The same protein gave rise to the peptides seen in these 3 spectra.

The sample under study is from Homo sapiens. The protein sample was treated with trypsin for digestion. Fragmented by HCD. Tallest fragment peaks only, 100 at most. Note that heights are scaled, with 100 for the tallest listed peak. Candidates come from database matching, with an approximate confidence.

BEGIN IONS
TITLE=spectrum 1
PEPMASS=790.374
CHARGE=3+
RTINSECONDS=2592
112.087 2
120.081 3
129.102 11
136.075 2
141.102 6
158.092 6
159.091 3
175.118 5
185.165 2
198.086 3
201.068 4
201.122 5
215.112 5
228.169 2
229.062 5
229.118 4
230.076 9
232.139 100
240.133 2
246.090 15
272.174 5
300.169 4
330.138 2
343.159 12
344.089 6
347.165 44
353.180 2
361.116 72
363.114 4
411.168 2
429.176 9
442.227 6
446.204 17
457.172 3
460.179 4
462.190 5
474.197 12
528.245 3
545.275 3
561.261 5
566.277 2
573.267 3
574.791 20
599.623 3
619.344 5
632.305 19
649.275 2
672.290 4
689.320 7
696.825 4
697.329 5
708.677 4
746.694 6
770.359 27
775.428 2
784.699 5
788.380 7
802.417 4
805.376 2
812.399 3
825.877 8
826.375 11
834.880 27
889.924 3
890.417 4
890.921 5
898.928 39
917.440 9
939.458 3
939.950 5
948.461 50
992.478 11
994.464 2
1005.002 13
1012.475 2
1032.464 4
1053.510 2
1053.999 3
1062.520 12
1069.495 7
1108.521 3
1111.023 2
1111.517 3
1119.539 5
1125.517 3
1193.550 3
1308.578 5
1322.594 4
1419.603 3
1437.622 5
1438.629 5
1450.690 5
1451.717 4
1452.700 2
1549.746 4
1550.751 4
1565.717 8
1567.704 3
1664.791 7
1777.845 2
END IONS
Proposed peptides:
1. MNDIVKEFEDRGFVQVDDGR	very strong, 99%
Peak labels:
  175.118 y1 +R
  232.139 y2 +G
  347.165 y3 +D
  462.190 y4 +D
  561.261 y5 +V
  689.320 y6 +Q
  788.380 y7 +V
  992.478 y9 +GF
  574.791 y10^2 +R
  632.305 y11^2 +D
  696.825 y12^2 +E
  770.359 y13^2 +F
  834.880 y14^2 +E
  898.928 y15^2 +K
  948.461 y16^2 +V
  1005.002 y17^2 +I
  1062.520 y18^2 +D
  708.677 y18^3
  1119.539 y19^2 +N
  746.694 y19^3
  246.090 b2 +MN
  361.116 b3 +D
  474.197 b4 +I
  573.267 b5 +V
  1069.495 b18^2
  158.092 y1-NH3
  215.112 y2-NH3
  330.138 y3-NH3
  672.290 y6-NH3
  917.440 y8-H2O
  566.277 y10-NH3^2
  825.877 y14-H2O^2
  826.375 y14-NH3^2
  889.924 y15-H2O^2
  890.417 y15-NH3^2
  939.458 y16-H2O^2
  939.950 y16-NH3^2
  1053.510 y18-H2O^2
  1053.999 y18-NH3^2
  1111.023 y19-NH3^2
  229.062 b2-NH3
  344.089 b3-NH3
  457.172 b4-NH3
  812.399 b7-H2O
  446.204 a4
  545.275 a5
  784.699 p-NH3^3
  201.122 int(DI-CO)
  228.169 int(VK)
  229.118 int(DI)
  230.076 int(ND)
  343.159 int(NDI)
  442.227 int(NDIV)
  112.087 R-NH3 immonium
  120.081 F immonium
  697.329 y12^2 isotope
  890.921 y15-NH3^2 isotope
  1111.517 y19-NH3^2 isotope

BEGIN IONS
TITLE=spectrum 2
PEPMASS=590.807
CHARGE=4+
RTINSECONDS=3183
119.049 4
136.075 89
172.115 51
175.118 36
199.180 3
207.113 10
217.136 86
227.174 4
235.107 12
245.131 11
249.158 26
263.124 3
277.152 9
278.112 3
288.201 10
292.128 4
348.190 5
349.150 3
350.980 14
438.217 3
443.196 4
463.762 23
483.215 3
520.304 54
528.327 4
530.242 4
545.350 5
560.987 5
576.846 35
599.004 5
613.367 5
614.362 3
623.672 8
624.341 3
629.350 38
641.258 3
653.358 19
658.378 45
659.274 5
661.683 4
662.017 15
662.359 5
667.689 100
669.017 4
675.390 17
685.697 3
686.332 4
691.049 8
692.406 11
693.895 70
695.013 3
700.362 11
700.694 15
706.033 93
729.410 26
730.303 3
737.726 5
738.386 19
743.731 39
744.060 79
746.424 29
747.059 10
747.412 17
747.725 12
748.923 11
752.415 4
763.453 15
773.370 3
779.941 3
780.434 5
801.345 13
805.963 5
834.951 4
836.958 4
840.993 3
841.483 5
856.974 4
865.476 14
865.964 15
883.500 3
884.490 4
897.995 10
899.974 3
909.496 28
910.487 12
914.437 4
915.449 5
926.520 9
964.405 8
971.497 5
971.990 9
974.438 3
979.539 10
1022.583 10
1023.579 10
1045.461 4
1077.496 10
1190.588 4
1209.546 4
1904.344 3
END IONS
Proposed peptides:
1. MLDDRGNTAAYLLYAFTRIR	very strong, 99%
Peak labels:
  175.118 y1 +R
  288.201 y2 +I
  545.350 y4 +TR
  763.453 y6 +AF
  926.520 y7 +Y
  463.762 y7^2
  520.304 y8^2 +L
  576.846 y9^2 +L
  658.378 y10^2 +Y
  693.895 y11^2 +A
  729.410 y12^2 +A
  779.941 y13^2 +T
  836.958 y14^2 +N
  865.476 y15^2 +G
  629.350 y16^3 +R
  667.689 y17^3 +D
  706.033 y18^3 +D
  743.731 y19^3 +L
  245.131 b2 +ML
  974.438 b9
  1045.461 b10 +A
  528.327 y4-NH3
  675.390 y5-NH3
  746.424 y6-NH3
  909.496 y7-NH3
  1022.583 y8-NH3
  443.196 b8-H2O^2
  217.136 a2
  199.180 int(LL-CO)
  207.113 int(AY-CO)
  227.174 int(LL)
  235.107 int(AY)
  249.158 int(YL-CO)
  277.152 int(YL)
  348.190 int(AYL)
  136.075 Y immonium
  744.060 y19^3 isotope
  1023.579 y8-NH3 isotope

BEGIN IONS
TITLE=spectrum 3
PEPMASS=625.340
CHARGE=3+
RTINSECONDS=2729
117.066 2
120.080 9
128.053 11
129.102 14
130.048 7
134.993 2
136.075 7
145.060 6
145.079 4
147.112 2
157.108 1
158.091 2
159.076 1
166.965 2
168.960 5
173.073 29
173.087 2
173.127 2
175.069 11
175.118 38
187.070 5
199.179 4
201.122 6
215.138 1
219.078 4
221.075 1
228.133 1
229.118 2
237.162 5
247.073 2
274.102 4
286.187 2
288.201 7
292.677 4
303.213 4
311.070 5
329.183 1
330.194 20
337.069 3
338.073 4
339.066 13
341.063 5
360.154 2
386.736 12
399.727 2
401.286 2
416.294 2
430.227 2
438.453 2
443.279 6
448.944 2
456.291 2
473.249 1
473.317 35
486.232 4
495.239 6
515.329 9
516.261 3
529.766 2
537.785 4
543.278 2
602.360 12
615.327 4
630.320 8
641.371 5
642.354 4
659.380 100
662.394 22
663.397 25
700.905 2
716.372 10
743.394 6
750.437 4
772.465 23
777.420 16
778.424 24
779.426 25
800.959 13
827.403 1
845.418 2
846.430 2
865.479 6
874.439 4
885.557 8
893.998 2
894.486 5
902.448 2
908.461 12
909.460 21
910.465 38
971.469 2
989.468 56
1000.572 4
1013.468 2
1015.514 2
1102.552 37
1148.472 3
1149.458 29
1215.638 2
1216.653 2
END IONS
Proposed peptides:
1. SGETVRLMDLLGEGLKR	very strong, 99%
Peak labels:
  175.118 y1 +R
  303.213 y2 +K
  416.294 y3 +L
  473.317 y4 +G
  237.162 y4^2
  602.360 y5 +E
  659.380 y6 +G
  330.194 y6^2
  772.465 y7 +L
  386.736 y7^2
  885.557 y8 +L
  443.279 y8^2
  1000.572 y9 +D
  700.905 y12^2 +RLM
  750.437 y13^2 +V
  800.959 y14^2 +T
  865.479 y15^2 +E
  893.998 y16^2 +G
  145.060 b2 +SG
  274.102 b3 +E
  630.320 b6 +TVR
  743.394 b7 +L
  874.439 b8 +M
  989.468 b9 +D
  495.239 b9^2
  1102.552 b10 +L
  1215.638 b11 +L
  157.108 y1-H2O
  158.091 y1-NH3
  286.187 y2-NH3
  456.291 y4-NH3
  292.677 y5-H2O^2
  641.371 y6-H2O
  642.354 y6-NH3
  486.232 b9-H2O^2
  117.066 a2
  159.076 int(GE-CO)
  173.127 int(TV-CO)
  187.070 int(GE)
  201.122 int(TV)
  219.078 int(MD-CO)
  229.118 int(DL)
  247.073 int(MD)
  360.154 int(LMD)
  516.261 int(RLMD)

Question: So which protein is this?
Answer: Arginine--tRNA ligase, cytoplasmic (RARS1, P54136).

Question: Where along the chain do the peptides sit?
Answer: MNDIVKEFEDRGFVQVDDGR (342-361), SGETVRLMDLLGEGLKR (456-472), MLDDRGNTAAYLLYAFTRIR (523-542).

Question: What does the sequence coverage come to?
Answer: 9% of the sequence (57 out of 660 residues).